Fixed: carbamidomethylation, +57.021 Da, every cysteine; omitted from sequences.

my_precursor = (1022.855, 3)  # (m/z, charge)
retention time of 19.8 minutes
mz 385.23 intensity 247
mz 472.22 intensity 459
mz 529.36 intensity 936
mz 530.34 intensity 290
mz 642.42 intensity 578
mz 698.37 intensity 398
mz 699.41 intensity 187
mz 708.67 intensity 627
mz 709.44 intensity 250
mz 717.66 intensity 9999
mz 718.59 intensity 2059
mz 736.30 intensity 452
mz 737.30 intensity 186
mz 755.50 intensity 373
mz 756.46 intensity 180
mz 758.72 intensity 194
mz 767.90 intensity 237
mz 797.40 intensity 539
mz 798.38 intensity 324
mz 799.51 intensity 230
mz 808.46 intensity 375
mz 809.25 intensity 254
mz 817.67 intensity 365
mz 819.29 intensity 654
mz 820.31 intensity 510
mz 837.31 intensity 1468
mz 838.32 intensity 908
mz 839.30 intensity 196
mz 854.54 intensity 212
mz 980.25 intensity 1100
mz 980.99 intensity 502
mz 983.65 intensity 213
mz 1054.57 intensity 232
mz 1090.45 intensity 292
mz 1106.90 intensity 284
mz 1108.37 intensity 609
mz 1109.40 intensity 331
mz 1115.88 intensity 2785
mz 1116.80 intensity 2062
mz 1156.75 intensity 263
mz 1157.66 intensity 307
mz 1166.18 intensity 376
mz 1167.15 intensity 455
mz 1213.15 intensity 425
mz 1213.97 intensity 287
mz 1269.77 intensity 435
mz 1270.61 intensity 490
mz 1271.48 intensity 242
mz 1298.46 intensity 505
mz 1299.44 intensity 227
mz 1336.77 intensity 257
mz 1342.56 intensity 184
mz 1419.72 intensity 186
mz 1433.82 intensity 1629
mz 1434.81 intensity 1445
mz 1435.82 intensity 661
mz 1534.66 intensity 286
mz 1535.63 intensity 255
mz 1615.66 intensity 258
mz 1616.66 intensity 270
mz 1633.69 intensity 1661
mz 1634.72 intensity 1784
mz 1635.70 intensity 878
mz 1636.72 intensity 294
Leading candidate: GEIMPNIPQM[+15.9949]SAFWYAVRTAVINAASGR, 90%
Intensity explained: 19%
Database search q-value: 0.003
Measured neutral mass: 3065.543 Da
Order not shown by the fragments: G1-N6, M10-V17, T19-R28
Interpreted peaks: {"642.42": "b6", "755.50": "b7", "756.46": "b7 13C", "980.25": "b9", "1054.57": "b18(2+)", "1108.37": "y20(2+)", "1115.88": "y11", "1116.80": "y11 13C", "1156.75": "y21(2+)", "1213.15": "y22(2+)"}

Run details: Species: Anoplocephala perfoliata. Conditions of this sample: material: whole adult worms, somatic protein; extract: soluble cytosolic protein (100,000 g supernatant). enzyme=trypsin. Spectrometer: Orbitrap Fusion. MS2 resolution: low (0.5 m/z tolerance).